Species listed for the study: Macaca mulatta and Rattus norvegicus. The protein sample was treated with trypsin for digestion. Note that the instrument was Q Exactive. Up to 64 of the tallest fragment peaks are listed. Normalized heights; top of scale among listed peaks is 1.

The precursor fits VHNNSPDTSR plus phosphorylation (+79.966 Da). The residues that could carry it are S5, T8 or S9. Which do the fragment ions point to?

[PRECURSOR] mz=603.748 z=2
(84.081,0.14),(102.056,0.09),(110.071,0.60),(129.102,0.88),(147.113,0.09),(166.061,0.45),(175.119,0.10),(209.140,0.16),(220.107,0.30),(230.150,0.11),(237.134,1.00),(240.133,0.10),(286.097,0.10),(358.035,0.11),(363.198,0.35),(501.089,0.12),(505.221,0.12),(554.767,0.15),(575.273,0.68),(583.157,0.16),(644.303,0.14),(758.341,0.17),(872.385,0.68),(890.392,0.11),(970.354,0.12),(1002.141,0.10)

S5 fits y3 at 363.198 and y5 at 575.273; the alternative, T8, fails to. The assignment to S5 agrees with y3 at 363.198 and y5 at 575.273, while the assignment to S9 does not. Answer: S5 (VHNNS[Phospho]PDTSR).

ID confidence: confident
Fragment assignments: 110.071 imm. H | 175.119 y1 | 209.140 a2 | 237.134 b2 | 363.198 y3 | 505.221 y9-H3PO4++ | 575.273 y5 | 644.303 y6-H3PO4 | 758.341 y7-H3PO4 | 872.385 y8-H3PO4 | 970.354 y8